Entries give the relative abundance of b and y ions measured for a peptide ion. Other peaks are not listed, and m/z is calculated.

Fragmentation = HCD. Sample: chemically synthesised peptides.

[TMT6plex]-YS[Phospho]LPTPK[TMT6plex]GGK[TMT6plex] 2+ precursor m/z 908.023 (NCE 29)
376.276 [0.140] y1
393.234 [0.460] b1
433.297 [0.060] y2
472.818 [0.190] y5²⁺
490.319 [0.220] y3
523.342 [0.020] y6²⁺
560.232 [0.150] b2
571.869 [0.380] y7²⁺
628.411 [0.180] y8²⁺
673.316 [0.100] b3
691.878 [0.020] b8²⁺
711.910 [0.020] y9²⁺
847.577 [0.040] y4
871.416 [0.040] b5
944.629 [0.670] y5
1045.677 [0.070] y6
1142.730 [1.000] y7
1255.814 [0.290] y8

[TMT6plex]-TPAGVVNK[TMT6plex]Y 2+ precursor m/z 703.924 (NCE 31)
331.218 [0.530] b1
499.308 [0.040] b3
538.819 [0.080] y8²⁺
539.339 [0.080] y2
556.329 [0.040] b4
613.387 [0.140] b8²⁺
653.382 [0.170] y3
655.398 [0.090] b5
752.450 [0.170] y4
754.466 [0.060] b6
851.519 [0.030] y5
868.509 [0.040] b7
908.540 [0.130] y6
979.577 [0.070] y7
1076.630 [1.000] y8

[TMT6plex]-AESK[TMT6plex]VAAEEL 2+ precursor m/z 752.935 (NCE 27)
261.145 [0.020] y2
301.207 [0.070] b1
390.187 [0.010] y3
430.250 [0.110] b2
487.308 [0.160] b5²⁺
517.282 [0.020] b3
522.826 [0.270] b6²⁺
558.345 [0.280] b7²⁺
622.866 [0.650] b8²⁺
631.330 [0.010] y6
687.387 [1.000] b9²⁺
874.540 [0.020] b4
973.608 [0.020] b5
988.588 [0.010] y7
1044.645 [0.010] b6
1075.620 [0.070] y8
1115.682 [0.020] b7
1204.662 [0.030] y9
1244.725 [0.010] b8

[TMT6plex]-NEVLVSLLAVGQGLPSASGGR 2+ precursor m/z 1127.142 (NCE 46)
175.119 [0.080] y1
289.162 [0.030] y3
344.213 [0.330] b1
376.194 [0.030] y4
447.231 [0.050] y5
473.256 [1.000] b2
534.263 [0.020] y6
572.324 [0.640] b3
631.316 [0.150] y7
685.408 [0.450] b4
744.400 [0.030] y8
784.477 [0.180] b5
801.421 [0.050] y9
871.509 [0.160] b6
929.480 [0.020] y10
984.593 [0.040] b7
986.501 [0.070] y11
1085.570 [0.030] y12
1097.677 [0.030] b8
1156.607 [0.060] y13
1168.714 [0.020] b9
1269.691 [0.040] y14
1382.775 [0.020] y15
1469.807 [0.050] y16
1568.875 [0.020] y17
1681.960 [0.020] y18

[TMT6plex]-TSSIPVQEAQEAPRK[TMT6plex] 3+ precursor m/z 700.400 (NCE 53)
315.218 [0.020] y3²⁺
331.218 [0.320] b1
350.737 [0.050] y4²⁺
376.276 [0.420] y1
418.250 [0.460] b2
505.282 [1.000] b3
618.366 [0.460] b4
629.430 [0.060] y3
700.467 [0.060] y4
715.419 [0.030] b5
814.487 [0.040] b6
829.509 [0.010] y5
1028.605 [0.030] y7
1481.827 [0.010] y11

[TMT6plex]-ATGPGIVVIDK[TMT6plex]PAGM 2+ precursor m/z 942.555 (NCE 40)
150.058 [0.020] y1
207.080 [0.030] y2
278.117 [0.040] y3
301.207 [1.000] b1
375.170 [0.220] y4
402.255 [0.690] b2
459.276 [0.610] b3
556.329 [0.070] b4
613.351 [0.690] b5
726.435 [0.790] b6
732.428 [0.830] y5
755.474 [0.140] b11²⁺
804.000 [0.020] b12²⁺
825.503 [0.620] b7
839.519 [0.030] b13²⁺
847.455 [0.140] y6
868.030 [0.020] b14²⁺
924.572 [0.360] b8
960.539 [0.120] y7
1037.656 [0.110] b9
1059.607 [0.090] y8
1152.683 [0.280] b10
1158.675 [0.050] y9

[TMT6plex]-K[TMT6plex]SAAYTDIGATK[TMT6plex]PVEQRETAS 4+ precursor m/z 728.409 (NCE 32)
408.771 [0.250] b4²⁺
490.302 [0.250] b5²⁺
598.340 [1.000] b7²⁺
632.378 [0.750] b12³⁺
654.882 [0.250] b8²⁺
691.337 [0.250] y6
740.766 [0.500] b15³⁺
801.936 [0.250] y13²⁺
858.478 [0.500] y14²⁺
1016.501 [0.250] y9

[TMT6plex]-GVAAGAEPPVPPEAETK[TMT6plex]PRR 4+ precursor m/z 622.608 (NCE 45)
175.119 [0.360] y1
287.192 [0.130] b1
331.220 [0.010] y2
386.260 [0.290] b2
428.273 [0.040] y3
438.256 [0.090] y9³⁺
443.793 [0.020] y5²⁺
457.297 [0.380] b3
470.607 [0.080] y10³⁺
528.334 [0.340] b4
543.833 [0.090] y7²⁺
585.356 [1.000] b5
608.354 [0.030] y8²⁺
656.393 [0.590] b6
656.880 [0.260] y9²⁺
705.407 [0.530] y10²⁺
754.941 [0.050] y11²⁺
785.435 [0.490] b7
803.467 [0.090] y12²⁺
851.994 [0.040] y13²⁺
882.488 [0.020] b8
1086.658 [0.020] y7
1312.753 [0.030] y9
1409.806 [0.020] y10

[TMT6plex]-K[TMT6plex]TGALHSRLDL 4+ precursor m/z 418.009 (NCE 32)
132.102 [0.030] y1
247.129 [0.010] y2
294.218 [0.020] b1²⁺
344.742 [0.010] b2²⁺
356.231 [0.030] b6³⁺
370.706 [0.170] y6²⁺
373.252 [0.240] b3²⁺
385.241 [0.360] b7³⁺
408.771 [1.000] b4²⁺
437.275 [0.040] b8³⁺
465.313 [0.700] b5²⁺
513.312 [0.110] b10³⁺
516.314 [0.040] y4
533.842 [0.010] b6²⁺
603.346 [0.430] y5
740.405 [0.120] y6
816.534 [0.020] b4

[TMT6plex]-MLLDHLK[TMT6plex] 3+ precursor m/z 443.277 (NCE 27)
313.713 [0.450] y3²⁺
361.211 [0.060] b1
371.226 [0.070] y4²⁺
376.276 [1.000] y1
420.236 [0.670] b5²⁺
427.768 [0.010] y5²⁺
474.295 [0.150] b2
476.778 [0.080] b6²⁺
489.360 [0.780] y2
587.379 [0.110] b3
626.419 [0.040] y3
702.406 [0.550] b4
741.446 [0.020] y4
839.465 [0.040] b5

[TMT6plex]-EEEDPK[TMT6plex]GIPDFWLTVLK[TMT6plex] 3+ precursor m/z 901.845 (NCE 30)
359.213 [0.040] b1
376.276 [0.220] y1
488.255 [0.040] b2
489.360 [0.210] y2
588.428 [0.100] y3
593.821 [0.050] b6²⁺
617.298 [0.050] b3
622.332 [0.100] b7²⁺
674.397 [0.040] y9²⁺
678.874 [0.650] b8²⁺
689.476 [0.250] y4
732.325 [0.900] b4
784.914 [0.610] b10²⁺
802.560 [0.140] y5
858.448 [0.180] b11²⁺
951.488 [0.160] b12²⁺
986.605 [1.000] y13²⁺
988.639 [0.080] y6
1008.030 [0.180] b13²⁺
1044.119 [0.020] y14²⁺
1058.554 [0.070] b14²⁺
1108.088 [0.050] b15²⁺
1135.708 [0.270] y7
1164.630 [0.060] b16²⁺
1347.787 [0.300] y9
1356.741 [0.050] b8
1460.871 [0.020] y10